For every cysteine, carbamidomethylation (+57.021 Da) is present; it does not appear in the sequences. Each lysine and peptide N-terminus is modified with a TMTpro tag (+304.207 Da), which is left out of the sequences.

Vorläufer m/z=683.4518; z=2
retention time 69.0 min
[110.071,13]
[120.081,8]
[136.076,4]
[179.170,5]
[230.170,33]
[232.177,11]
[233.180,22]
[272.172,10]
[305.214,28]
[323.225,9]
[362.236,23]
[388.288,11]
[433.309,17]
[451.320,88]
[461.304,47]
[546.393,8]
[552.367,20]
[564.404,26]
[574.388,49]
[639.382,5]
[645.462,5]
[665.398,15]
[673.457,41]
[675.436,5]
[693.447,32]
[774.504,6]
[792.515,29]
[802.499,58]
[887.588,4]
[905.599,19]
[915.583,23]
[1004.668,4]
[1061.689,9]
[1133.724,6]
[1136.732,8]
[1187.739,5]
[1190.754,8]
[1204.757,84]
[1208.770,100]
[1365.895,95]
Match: GVIVELK
P(correct): 0.99
PTMs: only the fixed ones; Monoisotopic mass: 1364.8888 Da; Error: +0.2 ppm; Intensity explained: 61%; Bonds covered: 6 of 6; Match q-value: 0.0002
Interpreted peaks: 305.214: cleaved tag; 362.236: b1; 433.309: a2; 451.320: y1; 461.304: b2; 546.393: a3; 564.404: y2; 574.388: b3; 645.462: a4; 673.457: b4; 675.436: y3-H2O; 693.447: y3; 774.504: y4-H2O; 792.515: y4; 802.499: b5; 887.588: y5-H2O; 905.599: y5; 915.583: b6; 1004.668: y6; 1365.895: precursor

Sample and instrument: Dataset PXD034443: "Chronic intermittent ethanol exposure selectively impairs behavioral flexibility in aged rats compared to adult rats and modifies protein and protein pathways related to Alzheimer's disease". Source organism: Rattus norvegicus. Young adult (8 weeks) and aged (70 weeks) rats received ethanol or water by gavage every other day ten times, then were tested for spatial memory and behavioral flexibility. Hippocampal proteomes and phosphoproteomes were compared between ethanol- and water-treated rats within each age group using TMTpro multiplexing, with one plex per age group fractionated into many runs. Experimental condition: material: hippocampus; time: aged (70 weeks old at start); tmt mix: ethanol gavage and water gavage rats; fraction: 10. Proteolytic enzyme: trypsin. Instrument for these spectra: Q Exactive HF.